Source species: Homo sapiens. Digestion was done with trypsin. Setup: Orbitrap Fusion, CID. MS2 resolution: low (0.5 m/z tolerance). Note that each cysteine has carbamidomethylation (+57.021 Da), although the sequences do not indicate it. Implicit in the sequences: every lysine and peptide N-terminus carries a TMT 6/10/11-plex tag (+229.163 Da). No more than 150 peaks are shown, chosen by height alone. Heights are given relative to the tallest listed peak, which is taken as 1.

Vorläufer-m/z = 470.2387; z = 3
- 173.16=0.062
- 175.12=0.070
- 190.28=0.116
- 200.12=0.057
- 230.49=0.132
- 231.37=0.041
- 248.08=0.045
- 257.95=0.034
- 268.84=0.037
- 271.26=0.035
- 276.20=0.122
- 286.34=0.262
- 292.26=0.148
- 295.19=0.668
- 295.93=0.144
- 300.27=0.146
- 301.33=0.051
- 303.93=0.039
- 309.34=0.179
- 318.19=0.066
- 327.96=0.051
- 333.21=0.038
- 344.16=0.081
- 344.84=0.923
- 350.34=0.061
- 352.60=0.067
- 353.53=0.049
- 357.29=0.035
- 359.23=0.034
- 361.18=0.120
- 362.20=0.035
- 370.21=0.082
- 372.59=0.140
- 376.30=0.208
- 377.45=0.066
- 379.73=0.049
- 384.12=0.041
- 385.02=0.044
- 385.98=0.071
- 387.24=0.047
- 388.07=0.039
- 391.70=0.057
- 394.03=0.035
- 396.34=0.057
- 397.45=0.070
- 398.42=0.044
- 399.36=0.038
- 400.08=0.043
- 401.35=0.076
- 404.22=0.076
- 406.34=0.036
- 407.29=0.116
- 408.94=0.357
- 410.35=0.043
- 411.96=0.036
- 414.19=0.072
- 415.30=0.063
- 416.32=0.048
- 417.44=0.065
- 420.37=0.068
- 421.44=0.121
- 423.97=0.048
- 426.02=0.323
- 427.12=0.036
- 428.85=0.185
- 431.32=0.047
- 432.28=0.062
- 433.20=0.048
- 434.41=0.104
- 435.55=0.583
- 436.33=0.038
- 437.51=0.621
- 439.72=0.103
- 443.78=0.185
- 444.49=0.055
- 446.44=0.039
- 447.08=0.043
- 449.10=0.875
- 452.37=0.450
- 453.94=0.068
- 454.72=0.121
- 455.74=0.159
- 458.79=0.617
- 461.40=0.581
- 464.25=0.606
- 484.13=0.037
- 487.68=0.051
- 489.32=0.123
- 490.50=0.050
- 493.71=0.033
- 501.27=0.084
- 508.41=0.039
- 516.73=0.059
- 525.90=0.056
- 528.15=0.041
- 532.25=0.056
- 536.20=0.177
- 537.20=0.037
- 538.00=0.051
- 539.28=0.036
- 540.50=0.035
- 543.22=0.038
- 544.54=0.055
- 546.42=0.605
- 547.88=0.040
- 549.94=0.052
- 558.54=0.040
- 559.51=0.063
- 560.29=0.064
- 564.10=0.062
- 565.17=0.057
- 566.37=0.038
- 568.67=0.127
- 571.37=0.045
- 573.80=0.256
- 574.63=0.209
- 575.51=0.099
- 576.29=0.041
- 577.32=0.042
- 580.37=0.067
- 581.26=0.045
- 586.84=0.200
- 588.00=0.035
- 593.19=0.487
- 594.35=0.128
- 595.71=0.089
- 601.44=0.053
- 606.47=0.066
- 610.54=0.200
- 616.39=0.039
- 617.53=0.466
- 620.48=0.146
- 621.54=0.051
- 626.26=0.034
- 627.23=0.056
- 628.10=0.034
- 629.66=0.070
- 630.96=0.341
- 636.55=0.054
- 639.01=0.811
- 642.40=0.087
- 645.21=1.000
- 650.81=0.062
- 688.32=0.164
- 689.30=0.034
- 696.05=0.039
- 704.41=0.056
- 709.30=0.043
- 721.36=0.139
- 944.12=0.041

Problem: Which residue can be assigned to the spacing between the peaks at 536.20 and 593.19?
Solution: The interval measures 56.99 and matches glycine (G), residue mass 57.02.

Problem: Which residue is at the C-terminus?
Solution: Asparagine [N].

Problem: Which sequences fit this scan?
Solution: AASSAAQGAFQGN
Match confidence: near certain, 99%

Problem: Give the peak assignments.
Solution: 190.28: y2+ | 318.19: y3+ | 344.84: b6++ | 408.94: b7++ | 437.51: b8++ | 536.20: y5+ | 537.20: y5+ iso1 | 546.42: b4+ or b10++ | 593.19: y6+ | 594.35: y6+ iso1 | 610.54: b11++ | 617.53: b5+ | 639.01: b12++ | 688.32: b6+ | 689.30: b6+ iso1 | 721.36: y7+